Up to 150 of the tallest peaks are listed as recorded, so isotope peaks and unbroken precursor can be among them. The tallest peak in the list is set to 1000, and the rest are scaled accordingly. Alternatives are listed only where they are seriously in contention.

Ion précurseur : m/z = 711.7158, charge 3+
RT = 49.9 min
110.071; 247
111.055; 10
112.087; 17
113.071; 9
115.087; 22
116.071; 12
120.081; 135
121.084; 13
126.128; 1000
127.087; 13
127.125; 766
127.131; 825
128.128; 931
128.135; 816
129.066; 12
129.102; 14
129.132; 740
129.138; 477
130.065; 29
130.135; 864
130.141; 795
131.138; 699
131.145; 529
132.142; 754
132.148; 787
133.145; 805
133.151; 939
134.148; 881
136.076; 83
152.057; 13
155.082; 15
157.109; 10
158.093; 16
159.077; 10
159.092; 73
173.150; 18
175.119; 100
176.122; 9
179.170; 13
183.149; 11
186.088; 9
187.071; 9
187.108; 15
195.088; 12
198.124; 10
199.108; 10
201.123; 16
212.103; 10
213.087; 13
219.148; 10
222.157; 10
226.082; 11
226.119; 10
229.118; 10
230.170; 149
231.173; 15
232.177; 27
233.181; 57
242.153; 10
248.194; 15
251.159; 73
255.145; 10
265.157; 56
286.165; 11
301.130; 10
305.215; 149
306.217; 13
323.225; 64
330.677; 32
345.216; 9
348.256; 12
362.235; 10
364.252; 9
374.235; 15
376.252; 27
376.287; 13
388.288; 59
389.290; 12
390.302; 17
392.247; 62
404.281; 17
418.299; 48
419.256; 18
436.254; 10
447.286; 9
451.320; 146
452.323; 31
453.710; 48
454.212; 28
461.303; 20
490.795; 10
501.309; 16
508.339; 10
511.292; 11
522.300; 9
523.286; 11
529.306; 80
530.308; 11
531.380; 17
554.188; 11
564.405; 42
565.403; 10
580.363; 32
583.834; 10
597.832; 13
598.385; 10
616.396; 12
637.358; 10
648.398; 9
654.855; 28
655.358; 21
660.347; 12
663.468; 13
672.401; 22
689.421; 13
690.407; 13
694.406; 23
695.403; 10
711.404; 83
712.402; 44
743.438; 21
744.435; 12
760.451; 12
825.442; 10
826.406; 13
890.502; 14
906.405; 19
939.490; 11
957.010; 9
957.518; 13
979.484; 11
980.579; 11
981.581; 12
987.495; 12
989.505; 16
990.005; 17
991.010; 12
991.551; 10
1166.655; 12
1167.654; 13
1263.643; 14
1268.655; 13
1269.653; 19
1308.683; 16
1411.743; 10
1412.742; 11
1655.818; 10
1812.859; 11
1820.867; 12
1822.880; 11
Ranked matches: {"[TMTpro]-LRDAFTWNMNEK[TMTpro]": "99%"}
Error: -3.7 ppm
Matched intensity: 84%
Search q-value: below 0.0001
Protein match: SWI/SNF-related matrix-associated actin-dependent regulator of chromatin subfamily B member 1 (SMARCB1, Q12824)
Position in protein: 200-211
Organism: Homo sapiens
Order not fixed by the main ion series: R2-D3, A4-W7
Annotated peaks:
m/z 451.32: y1
m/z 580.36: y2
m/z 694.41: y3
m/z 825.44: y4
m/z 939.49: y5
m/z 418.30: b1
m/z 689.42: b3
m/z 345.22: b3^2
m/z 597.83: b7^2
m/z 654.86: b8^2
m/z 672.40: b3-NH3
m/z 743.44: b4-NH3
m/z 890.50: b5-NH3
m/z 991.55: b6-NH3
m/z 390.30: a1
m/z 112.09: immonium R-NH3
m/z 120.08: immonium F
m/z 159.09: immonium W
m/z 305.22: cleaved tag
m/z 126.13: tag reporter
m/z 127.13: tag reporter
m/z 127.13: tag reporter
m/z 128.13: tag reporter
m/z 128.14: tag reporter
m/z 129.13: tag reporter
m/z 129.14: tag reporter
m/z 130.14: tag reporter
m/z 130.14: tag reporter
m/z 131.14: tag reporter
m/z 131.15: tag reporter
m/z 132.14: tag reporter
m/z 132.15: tag reporter
m/z 133.15: tag reporter
m/z 133.15: tag reporter
m/z 134.15: tag reporter
m/z 121.08: immonium F isotope
m/z 306.22: cleaved tag isotope
m/z 452.32: y1 isotope
m/z 655.36: b8^2 isotope
m/z 695.40: y3 isotope
m/z 744.44: b4-NH3 isotope

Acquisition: Species: Homo sapiens. Experimental condition: strain: LNCaP; material: nuclear lysate. Digestion enzyme: trypsin. MS/MS on Orbitrap Exploris 480, fragmentation by HCD.